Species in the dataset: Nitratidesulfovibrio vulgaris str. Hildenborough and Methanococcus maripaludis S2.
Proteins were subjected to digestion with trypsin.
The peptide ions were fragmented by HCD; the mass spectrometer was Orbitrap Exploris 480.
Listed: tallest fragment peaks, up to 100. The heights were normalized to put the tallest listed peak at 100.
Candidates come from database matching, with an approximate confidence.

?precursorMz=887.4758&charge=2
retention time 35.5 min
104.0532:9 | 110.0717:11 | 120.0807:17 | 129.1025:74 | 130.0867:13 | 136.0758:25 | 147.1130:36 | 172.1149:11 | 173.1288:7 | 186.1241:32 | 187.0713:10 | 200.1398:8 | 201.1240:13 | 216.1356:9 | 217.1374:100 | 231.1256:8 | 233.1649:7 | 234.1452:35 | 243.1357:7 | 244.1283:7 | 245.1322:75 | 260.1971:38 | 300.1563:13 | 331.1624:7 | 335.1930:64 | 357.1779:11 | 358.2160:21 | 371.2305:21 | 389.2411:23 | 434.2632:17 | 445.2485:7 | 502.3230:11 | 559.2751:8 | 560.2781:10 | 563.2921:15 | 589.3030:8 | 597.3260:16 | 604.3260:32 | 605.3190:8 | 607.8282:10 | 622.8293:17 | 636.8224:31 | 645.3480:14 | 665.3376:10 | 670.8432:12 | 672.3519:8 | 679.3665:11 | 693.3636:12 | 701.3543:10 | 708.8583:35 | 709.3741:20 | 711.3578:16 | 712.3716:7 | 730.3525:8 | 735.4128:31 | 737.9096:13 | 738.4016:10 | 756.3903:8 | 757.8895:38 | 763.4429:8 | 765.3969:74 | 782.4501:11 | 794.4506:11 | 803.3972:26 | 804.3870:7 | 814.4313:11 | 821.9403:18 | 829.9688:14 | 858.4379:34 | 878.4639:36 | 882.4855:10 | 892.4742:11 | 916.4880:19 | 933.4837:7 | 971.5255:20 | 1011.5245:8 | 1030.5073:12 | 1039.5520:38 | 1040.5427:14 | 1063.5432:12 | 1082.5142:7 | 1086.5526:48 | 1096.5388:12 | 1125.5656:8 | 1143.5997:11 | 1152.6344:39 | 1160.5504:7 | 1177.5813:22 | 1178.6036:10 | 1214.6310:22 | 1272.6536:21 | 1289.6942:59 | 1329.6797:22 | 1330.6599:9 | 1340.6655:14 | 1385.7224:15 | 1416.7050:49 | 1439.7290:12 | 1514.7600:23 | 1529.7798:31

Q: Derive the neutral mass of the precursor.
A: Take the m/z, subtract 1.00728, multiply what remains by 2, and you get 1772.937 Da.

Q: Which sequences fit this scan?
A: DALGKHIFENFIEIK
Chance of being right: 90%

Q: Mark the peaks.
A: {"147.1130": "y1", "260.1971": "y2", "389.2411": "y3", "502.3230": "y4", "763.4429": "y6", "892.4742": "y7", "1039.5520": "y8", "1152.6344": "y9", "1289.6942": "y10", "645.3480": "y10^2", "737.9096": "y12^2", "794.4506": "y13^2", "829.9688": "y14^2", "187.0713": "b2", "300.1563": "b3", "357.1779": "b4", "735.4128": "b7", "882.4855": "b8", "1011.5245": "b9", "1125.5656": "b10", "563.2921": "b10^2", "1272.6536": "b11", "636.8224": "b11^2", "1385.7224": "b12", "693.3636": "b12^2", "1514.7600": "b13", "757.8895": "b13^2", "814.4313": "b14^2", "129.1025": "y1-H2O", "130.0867": "y1-NH3", "371.2305": "y3-H2O", "604.3260": "b6-H2O", "878.4639": "p-H2O^2", "110.0717": "H immonium", "120.0807": "F immonium"}